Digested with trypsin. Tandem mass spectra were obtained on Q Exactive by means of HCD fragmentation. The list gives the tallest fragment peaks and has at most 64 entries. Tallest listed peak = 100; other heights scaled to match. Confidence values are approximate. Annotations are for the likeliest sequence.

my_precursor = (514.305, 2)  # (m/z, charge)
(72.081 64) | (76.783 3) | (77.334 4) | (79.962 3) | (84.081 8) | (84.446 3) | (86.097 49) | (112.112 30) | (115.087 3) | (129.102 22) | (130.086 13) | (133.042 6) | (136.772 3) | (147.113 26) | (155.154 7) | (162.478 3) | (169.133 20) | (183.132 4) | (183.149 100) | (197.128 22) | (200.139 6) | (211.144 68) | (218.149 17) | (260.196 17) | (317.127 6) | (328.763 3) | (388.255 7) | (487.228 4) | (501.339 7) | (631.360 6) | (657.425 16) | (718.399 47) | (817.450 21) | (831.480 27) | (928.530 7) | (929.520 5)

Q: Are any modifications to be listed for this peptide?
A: No modifications to list.

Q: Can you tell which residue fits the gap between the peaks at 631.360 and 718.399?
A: For a gap of 87.039, the match is serine (S), with residue mass 87.032.

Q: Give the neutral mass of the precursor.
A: The neutral mass is 1026.595 Da, from (m/z − 1.00728) × 2.

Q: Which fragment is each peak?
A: [(147.113, "y1+ +K"), (260.196, "y2+ +I"), (631.360, "y5+ +LEE"), (718.399, "y6+ +S"), (831.480, "y7+ +L"), (928.530, "y8+ +P"), (197.128, "b2+ +VP"), (129.102, "y1-H2O+"), (130.086, "y1-NH3+"), (169.133, "a2+"), (183.149, "PL-CO internal"), (211.144, "PL internal"), (72.081, "V immonium"), (84.081, "K-NH3 immonium"), (86.097, "L/I immonium")]

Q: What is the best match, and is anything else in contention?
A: VPLSLEEIK
Reliability: 0.99

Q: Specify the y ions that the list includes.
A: y1, y2, y5, y6, y7 and y8.

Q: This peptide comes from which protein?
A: Nucleophosmin (NPM1, A0A674GC43), residues 238 to 246; number of other genes with the same peptide: 1.

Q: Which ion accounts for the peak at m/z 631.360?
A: What appears at m/z 631.360 is y5+, namely the last 5 residues (LEEIK), charge 1+.

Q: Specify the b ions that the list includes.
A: b2.